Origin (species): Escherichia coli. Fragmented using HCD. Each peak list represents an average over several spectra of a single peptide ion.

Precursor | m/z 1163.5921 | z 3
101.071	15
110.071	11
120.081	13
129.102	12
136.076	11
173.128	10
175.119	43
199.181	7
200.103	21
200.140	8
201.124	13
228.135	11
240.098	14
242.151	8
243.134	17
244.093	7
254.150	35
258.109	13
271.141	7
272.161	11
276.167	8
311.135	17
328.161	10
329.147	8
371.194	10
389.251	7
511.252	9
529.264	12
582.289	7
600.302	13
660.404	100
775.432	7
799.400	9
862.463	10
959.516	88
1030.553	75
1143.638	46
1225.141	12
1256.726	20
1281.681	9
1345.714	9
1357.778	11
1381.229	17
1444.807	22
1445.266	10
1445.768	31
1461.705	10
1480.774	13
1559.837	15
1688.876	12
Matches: {"KASQNTLN[Deamidated]AYGPM[Oxidation]LPELLGGSADLAPSN[Deamidated]LTIWK": 0.65, "KASQN[Deamidated]TLNAYGPM[Oxidation]LPELLGGSADLAPSN[Deamidated]LTIWK": 0.20}
The doubt is over which residue is modified.
From protein: Transketolase 2 (tktB, P33570) | Location: 358-390 | Protein's organism: Escherichia coli
Peak labels (first sequence):
- immonium Q, 101.071
- y1-H2O, 129.102
- immonium Y, 136.076
- b2, 200.140
- internal-LGG, 228.135
- internal-EL, 243.134
- internal-ADLA, 371.194
- y5, 660.404
- y6, 775.432
- y7, 862.463
- y8, 959.516
- y9, 1030.553
- y10, 1143.638